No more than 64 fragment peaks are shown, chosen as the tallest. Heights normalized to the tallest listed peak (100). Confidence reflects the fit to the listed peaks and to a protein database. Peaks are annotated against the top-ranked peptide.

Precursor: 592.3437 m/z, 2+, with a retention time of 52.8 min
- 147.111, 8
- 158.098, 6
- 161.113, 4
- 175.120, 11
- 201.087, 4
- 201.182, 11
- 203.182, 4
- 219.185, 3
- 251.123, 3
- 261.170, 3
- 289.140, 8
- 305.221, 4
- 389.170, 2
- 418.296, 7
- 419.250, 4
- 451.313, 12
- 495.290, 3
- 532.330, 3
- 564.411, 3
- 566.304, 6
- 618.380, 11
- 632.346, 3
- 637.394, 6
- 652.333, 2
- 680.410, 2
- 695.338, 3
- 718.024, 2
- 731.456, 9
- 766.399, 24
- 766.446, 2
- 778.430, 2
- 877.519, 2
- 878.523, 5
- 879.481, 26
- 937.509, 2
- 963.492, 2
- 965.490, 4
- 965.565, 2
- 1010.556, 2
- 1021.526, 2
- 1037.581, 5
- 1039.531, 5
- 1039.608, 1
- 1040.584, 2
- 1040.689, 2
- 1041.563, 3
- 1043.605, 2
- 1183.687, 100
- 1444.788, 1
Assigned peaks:
| m/z | ion |
|---|---|
| 175.120 | y1 +R |
| 566.304 | y4 +IFM |
| 766.399 | y6 +AE |
| 418.296 | b1 +[iTRAQ8plex]-I |
| 618.380 | b3 +AE |
| 731.456 | b4 +I |
| 878.523 | b5 +F |
Interpretation: [iTRAQ8plex]-IAEIFMR, 90%
Formula: C47[13C]7H90N13[15N]O13S
Precursor mass error: -0.8 ppm
Share of listed intensity explained: 21%
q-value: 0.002
From protein: Peroxisomal 2,4-dienoyl-CoA reductase [(3E)-enoyl-CoA-producing] (DECR2, Q9NUI1)
Location: 44-50
Organism: Homo sapiens
Order not shown by the fragments: A2-E3

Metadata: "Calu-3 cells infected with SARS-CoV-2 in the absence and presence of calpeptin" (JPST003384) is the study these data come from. The sample material stems from Homo sapiens. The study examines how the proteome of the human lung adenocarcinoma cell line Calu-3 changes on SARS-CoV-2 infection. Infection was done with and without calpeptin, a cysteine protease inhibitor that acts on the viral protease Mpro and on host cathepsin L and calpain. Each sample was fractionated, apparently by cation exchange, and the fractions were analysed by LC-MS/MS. Sample details: strain: Calu-3; material: cells. Enzyme: trypsin. Measurements were performed with TripleTOF 5600 as the instrument.